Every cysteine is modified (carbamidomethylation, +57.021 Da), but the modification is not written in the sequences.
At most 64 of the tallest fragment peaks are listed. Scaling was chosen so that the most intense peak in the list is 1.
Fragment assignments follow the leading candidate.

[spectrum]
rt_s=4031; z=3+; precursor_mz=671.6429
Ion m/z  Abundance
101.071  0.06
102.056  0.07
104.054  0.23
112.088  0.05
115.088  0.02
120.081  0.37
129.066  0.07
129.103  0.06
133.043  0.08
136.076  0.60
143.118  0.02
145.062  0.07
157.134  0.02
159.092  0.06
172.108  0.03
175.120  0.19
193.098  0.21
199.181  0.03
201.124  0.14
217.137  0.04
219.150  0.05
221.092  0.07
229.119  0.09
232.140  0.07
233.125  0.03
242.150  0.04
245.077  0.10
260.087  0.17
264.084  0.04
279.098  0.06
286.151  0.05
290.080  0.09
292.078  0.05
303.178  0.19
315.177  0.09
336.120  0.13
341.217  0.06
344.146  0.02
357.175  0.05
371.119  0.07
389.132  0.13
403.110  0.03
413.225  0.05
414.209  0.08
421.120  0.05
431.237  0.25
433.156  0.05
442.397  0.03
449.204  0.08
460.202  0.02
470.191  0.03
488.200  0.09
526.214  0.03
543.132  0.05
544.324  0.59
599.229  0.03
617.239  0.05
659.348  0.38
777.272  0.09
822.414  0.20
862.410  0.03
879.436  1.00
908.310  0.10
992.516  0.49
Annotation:
m/z 879.436: y8
m/z 136.076: imm(Y)
m/z 544.324: y5
m/z 992.516: y9
m/z 659.348: y6
m/z 431.237: y4
m/z 104.054: imm(M)
m/z 193.098: internal-GY-CO
m/z 822.414: y7
m/z 175.120: y1
m/z 303.178: y3
m/z 260.087: b3
m/z 201.124: internal-EV-CO
m/z 336.120: internal-GYD
m/z 389.132: b4
m/z 245.077: internal-DE
m/z 908.310: b8
m/z 777.272: b7
m/z 488.200: b5
m/z 290.080: internal-EC
m/z 229.119: internal-EV
m/z 133.043: imm(C(cam))
m/z 414.209: y4-NH3
m/z 449.204: internal-LGYD
m/z 371.119: b4-H2O
m/z 145.062: b2
m/z 102.056: imm(E)
m/z 232.140: y2
m/z 221.092: internal-GY
m/z 129.066: internal-AG
m/z 279.098: internal-YD
m/z 101.071: imm(Q)
m/z 421.120: internal-ECM
m/z 112.088: imm(R-NH3)
m/z 617.239: b6
m/z 357.175: internal-DIQ
m/z 292.078: internal-CM
m/z 413.225: y4-H2O
m/z 286.151: y3-NH3
m/z 264.084: internal-CM-CO
m/z 242.150: internal-IQ
m/z 470.191: b5-H2O
m/z 599.229: b6-H2O
m/z 862.410: y8-NH3
m/z 403.110: internal-ECM-H2O
m/z 344.146: internal-DEV
m/z 460.202: a5
Candidate: SGDEVECMILGYDIQAGR [confident]
Molecular formula: C83H133N23O31S2; Calculated mass: 2011.8979 Da; Intensity explained: 87%; Cleavages seen: 16 of 17; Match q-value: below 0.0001

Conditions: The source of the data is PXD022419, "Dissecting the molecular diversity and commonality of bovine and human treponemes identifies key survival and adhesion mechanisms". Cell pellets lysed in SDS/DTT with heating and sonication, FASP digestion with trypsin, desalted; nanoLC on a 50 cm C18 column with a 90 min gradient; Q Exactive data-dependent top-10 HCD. Experimental condition: material: cell pellet. Digestion of the proteins employed trypsin. The data come from Q Exactive.